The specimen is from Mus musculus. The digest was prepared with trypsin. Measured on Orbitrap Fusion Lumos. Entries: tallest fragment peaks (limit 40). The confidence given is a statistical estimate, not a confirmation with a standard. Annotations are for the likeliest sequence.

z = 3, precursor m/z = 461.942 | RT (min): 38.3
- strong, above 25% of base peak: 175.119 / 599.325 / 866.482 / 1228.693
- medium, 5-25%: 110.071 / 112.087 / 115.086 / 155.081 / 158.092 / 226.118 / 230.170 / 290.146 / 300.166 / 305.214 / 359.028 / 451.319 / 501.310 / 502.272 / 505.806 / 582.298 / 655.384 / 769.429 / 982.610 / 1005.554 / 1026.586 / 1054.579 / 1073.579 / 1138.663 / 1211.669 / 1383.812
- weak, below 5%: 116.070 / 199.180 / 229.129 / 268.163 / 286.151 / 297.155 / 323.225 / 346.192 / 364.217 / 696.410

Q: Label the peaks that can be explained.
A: 112.087 -> imm(R-17) | 155.081 -> PG internal | 158.092 -> y1-17 | 175.119 -> y1 | 226.118 -> PGA internal | 229.129 -> y2-17 | 268.163 -> PGL internal | 286.151 -> y3-17 | 297.155 -> PGAA internal | 300.166 -> y7(2+) | 305.214 -> whole tag | 501.310 -> b2-17 | 502.272 -> y6 | 505.806 -> b8(2+) | 582.298 -> y7-17 | 599.325 -> y7 | 655.384 -> b4-17 | 769.429 -> y9 | 866.482 -> y10 | 1005.554 -> y11-17 | 1138.663 -> b10 | 1383.812 -> parent

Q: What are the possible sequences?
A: [+304.2071]-GRPGLPGAAGAR
Posterior probability: 0.99

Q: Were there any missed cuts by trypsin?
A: Missed sites: 0.

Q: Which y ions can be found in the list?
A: y1, y6, y7, y9 and y10.